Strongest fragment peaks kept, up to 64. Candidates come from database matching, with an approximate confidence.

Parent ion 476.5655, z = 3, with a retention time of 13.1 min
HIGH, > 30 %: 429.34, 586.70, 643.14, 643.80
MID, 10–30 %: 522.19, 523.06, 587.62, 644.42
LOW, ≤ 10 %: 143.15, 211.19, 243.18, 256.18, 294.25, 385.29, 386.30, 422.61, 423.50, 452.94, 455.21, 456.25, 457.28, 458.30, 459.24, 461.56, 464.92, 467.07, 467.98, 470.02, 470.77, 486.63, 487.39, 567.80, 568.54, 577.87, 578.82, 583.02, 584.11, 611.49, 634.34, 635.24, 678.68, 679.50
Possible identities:
#1 AALEAQNALHN[Deamidated]M[Oxidation]K (prob. 55%)
#2 AALEAQN[Deamidated]ALHNM[Oxidation]K (prob. 35%)
Protein match: CUGBP Elav-like family member 1 (CELF1, Q92879)
Identified fragments (best match):
y11²⁺	643.14
y11³⁺	429.34
y10²⁺	586.70
y9²⁺	522.19
b4	385.29
b3	256.18
b5	456.25
y10-H2O²⁺	577.87
b2	143.15
y2	294.25
b4 isotope	386.30
b5 isotope	457.28

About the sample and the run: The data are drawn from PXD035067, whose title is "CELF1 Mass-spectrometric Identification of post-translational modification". The biological material was derived from Homo sapiens. The study asks how phosphorylation controls the stability of the RNA-binding protein CELF1 during epithelial-to-mesenchymal transition of breast epithelial cells. GFP-tagged CELF1 was expressed in MCF-10A cells treated with TGF-beta and the proteasome inhibitor MG-132, pulled down with GFP-trap, gel-purified and digested separately with trypsin or chymotrypsin to map post-translational modification sites. The sample: strain: MCF-10A; material: cells, GFP-CELF1 immunoprecipitate gel band; genotype: overexpression of GFP-tagged wild-type CELF1; extract: trypsin digest. Peptides were produced with trypsin as the protease. Mass spectrometer: Orbitrap Fusion Lumos. Fragmentation method: CID. Fragment masses are of low resolution, good to about 0.5 m/z.